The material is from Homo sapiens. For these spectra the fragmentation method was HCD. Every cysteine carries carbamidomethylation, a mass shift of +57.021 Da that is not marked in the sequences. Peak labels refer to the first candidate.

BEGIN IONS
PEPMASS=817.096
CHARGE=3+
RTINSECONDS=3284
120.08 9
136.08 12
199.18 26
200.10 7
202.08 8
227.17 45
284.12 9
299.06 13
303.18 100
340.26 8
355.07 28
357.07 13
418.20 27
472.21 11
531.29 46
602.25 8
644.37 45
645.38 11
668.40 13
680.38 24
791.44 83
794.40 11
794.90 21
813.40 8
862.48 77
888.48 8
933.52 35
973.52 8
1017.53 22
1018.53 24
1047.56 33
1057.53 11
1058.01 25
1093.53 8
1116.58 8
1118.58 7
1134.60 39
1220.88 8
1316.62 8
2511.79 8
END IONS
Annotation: F immonium 120.08, Y immonium 136.08, a2 199.18, int. AQ 200.10, int. SN 202.08, b2 227.17, y2 303.18, b3 340.26, y3 418.20, y4 531.29, y5 644.37, b6 668.40, y6 791.44, y7 862.48, b8 888.48, y8 933.52, b9 1017.53, b9 iso1 1018.53, y9 1047.56, y10 1134.60
ID: LLLAEQGYEVAQSNAAFILDQR
Posterior probability: 0.99
Other possibilities: none found
Molecular formula: C109H173N29O35
Theoretical neutral mass: 2448.2649 Da
Share of listed intensity explained: 73%
Cleavages seen: 14 of 21
Protein: Protein sel-1 homolog 1 (SEL1L, Q9UBV2)
Location: 579-600
Measured neutral mass: 2448.266 Da